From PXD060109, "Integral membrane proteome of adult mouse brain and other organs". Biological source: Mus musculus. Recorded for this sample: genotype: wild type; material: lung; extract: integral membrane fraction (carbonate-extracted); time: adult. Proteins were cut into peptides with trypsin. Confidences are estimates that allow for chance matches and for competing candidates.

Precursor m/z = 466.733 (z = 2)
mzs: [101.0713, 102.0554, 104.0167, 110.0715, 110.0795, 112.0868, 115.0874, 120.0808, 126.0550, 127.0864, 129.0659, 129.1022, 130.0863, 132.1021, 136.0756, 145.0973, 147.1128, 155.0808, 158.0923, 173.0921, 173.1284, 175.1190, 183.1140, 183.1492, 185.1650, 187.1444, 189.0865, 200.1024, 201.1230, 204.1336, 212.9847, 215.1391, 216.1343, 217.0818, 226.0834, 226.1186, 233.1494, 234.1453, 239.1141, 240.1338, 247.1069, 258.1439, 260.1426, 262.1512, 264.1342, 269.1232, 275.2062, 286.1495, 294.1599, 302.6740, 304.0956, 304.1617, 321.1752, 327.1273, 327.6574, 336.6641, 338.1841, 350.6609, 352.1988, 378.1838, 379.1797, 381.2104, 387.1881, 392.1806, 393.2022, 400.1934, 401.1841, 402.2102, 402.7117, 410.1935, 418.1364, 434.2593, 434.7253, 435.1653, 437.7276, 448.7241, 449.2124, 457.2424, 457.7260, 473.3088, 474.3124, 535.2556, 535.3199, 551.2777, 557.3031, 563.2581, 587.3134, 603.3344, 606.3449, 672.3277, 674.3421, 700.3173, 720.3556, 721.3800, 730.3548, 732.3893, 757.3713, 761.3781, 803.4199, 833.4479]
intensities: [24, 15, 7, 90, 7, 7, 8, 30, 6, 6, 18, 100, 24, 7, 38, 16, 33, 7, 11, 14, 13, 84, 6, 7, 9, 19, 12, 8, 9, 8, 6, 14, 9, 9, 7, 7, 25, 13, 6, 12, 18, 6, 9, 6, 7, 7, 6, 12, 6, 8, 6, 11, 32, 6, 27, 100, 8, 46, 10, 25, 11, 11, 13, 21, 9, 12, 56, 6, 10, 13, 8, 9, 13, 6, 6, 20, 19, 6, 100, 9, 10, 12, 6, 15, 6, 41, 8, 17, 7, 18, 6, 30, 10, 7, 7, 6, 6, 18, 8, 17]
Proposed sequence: ERNYHTL
Probability correct: 98%
Monoisotopic mass: 931.4512 Da
Explained intensity: 32%
Bonds covered: 6 of 6
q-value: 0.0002
Observed mass: 931.451 Da
Order taken from the database: none
Annotation:
  102.06 a1
  110.07 imm(H)
  112.09 imm(R-NH3)
  132.10 y1
  136.08 imm(Y)
  215.14 y2-H2O
  233.15 y2
  269.12 b2-NH3
  286.15 b2
  350.66 b5++
  352.20 y3-H2O
  392.18 b6-H2O++
  393.20 y6-H2O++
  400.19 b3
  401.18 b6++
  402.21 y6++
  457.73 prec-H2O++
  563.26 b4
  700.32 b5
  803.42 y6